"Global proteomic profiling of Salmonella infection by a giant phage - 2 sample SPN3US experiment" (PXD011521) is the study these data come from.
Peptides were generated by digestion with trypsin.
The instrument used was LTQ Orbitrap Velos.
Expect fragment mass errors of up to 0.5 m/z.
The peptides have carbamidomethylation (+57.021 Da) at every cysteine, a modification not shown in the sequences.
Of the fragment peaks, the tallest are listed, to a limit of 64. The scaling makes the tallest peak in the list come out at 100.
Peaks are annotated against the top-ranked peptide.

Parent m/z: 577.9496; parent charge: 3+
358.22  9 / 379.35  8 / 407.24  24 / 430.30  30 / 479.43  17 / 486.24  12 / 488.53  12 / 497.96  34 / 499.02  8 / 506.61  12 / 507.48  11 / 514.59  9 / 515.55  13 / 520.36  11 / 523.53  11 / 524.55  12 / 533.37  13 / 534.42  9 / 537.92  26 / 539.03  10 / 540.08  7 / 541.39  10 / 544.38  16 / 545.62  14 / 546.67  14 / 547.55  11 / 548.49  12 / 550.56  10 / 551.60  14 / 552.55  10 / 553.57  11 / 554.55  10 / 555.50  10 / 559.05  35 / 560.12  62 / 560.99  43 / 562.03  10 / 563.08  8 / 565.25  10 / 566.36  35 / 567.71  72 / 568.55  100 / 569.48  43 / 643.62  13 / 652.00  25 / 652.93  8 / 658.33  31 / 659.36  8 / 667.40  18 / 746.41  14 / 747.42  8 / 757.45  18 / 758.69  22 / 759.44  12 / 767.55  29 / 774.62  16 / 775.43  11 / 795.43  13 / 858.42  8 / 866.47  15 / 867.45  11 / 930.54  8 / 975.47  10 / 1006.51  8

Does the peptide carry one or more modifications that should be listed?
No, none.

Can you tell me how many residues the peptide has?
Length: 17 residues.

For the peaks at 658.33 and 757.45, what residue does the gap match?
Spacing 99.12 -> valine (V), residue mass 99.07.

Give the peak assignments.
- 430.30: y4
- 544.38: y5 +N
- 658.33: y6 +N
- 757.45: y7 +V
- 566.36: y11++
- 767.55: y15++
- 486.24: b5
- 975.47: b10
- 488.53: b10++
- 537.92: b11++ +V
- 652.00: b13++ +NN
- 858.42: b9-H2O
- 659.36: y6 iso1

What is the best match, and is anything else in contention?
VVTEGDTSSVVNNPTGR
Probability correct: 99%
Alternatives: n/a

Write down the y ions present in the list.
y4, y5, y6, y7, y11 and y15.

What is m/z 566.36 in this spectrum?
Ion y11++ is the peak at m/z 566.36: the last 11 residues (TSSVVNNPTGR), charge 2+.

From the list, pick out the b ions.
b5, b10, b11 and b13.